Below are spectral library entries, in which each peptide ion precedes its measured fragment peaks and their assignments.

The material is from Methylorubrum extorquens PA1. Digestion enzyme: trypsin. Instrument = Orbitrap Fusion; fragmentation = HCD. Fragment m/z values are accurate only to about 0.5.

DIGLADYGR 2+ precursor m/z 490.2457
120.2 / 3,
129.2 / 3,
133.2 / 1,
136.3 / 2,
141.1 / 3,
143.1 / 9,
156.1 / 2,
157.2 / 2,
169.2 / 1,
171.2 / 4,
175.1 / 3 = y1,
183.1 / 3,
185.1 / 1,
200.1 / 2,
201.1 / 100 = a2,
202.2 / 4,
215.0 / 1,
219.3 / 1,
229.1 / 19 = b2,
230.2 / 2,
232.2 / 1,
242.1 / 2,
284.2 / 2,
286.2 / 26 = b3,
287.1 / 3,
312.2 / 1,
316.7 / 1,
344.0 / 1,
347.7 / 1,
354.1 / 1,
355.3 / 1,
357.2 / 2,
371.3 / 2 = a4,
378.2 / 2,
379.2 / 1,
395.2 / 34 = y3,
396.2 / 4 = y3 13C,
399.3 / 1,
425.4 / 1,
438.3 / 2,
442.1 / 1,
473.7 / 1,
480.3 / 1,
493.2 / 2,
510.3 / 13 = y4,
511.2 / 2 = y4 13C,
537.0 / 2,
548.4 / 1,
564.5 / 2,
581.3 / 41 = y5,
582.2 / 9 = y5 13C,
585.5 / 1,
594.3 / 2,
650.2 / 1,
660.5 / 2,
685.3 / 1,
694.4 / 7 = y6,
733.6 / 2,
734.5 / 2 = y7-NH3,
737.9 / 1,
751.5 / 47 = y7,
752.5 / 11 = y7 13C
Match confidence: firm, 99%